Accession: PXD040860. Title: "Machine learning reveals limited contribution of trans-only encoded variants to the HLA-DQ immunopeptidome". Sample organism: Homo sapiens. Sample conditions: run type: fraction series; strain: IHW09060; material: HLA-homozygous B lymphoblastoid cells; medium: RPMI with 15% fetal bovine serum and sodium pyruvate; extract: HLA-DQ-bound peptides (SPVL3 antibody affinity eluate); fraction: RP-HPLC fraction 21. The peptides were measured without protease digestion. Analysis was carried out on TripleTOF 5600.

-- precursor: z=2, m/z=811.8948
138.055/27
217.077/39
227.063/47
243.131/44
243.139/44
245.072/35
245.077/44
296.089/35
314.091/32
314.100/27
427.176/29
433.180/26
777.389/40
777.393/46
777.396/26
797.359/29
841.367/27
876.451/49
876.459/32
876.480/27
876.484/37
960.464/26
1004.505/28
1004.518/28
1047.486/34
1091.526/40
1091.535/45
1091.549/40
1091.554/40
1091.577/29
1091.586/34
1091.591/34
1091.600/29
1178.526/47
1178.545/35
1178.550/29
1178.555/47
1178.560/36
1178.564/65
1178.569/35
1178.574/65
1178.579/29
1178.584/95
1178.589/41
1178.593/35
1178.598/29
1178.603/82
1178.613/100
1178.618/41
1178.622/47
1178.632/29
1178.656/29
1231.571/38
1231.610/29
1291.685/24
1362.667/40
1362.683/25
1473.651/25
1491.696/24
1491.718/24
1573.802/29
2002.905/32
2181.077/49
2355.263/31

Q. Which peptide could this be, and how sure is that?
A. EDSLSSQVRTQMEL (prob. 0.99)

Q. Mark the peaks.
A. 217.077 is a2; 227.063 is b2-H2O; 243.131 is y2-H2O; 245.077 is b2; 314.100 is b3-H2O; 427.176 is b4-H2O; 777.393 is y6; 876.459 is y7; 1004.518 is y8; 1091.549 is y9; 1178.584 is y10; 1231.610 is b11; 1291.685 is y11; 1473.651 is b13-H2O; 1491.696 is b13

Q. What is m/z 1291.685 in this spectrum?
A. Peak m/z 1291.685 -> y11: the last 11 residues (LSSQVRTQMEL), charge 1+.

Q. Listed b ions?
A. b2, b11 and b13.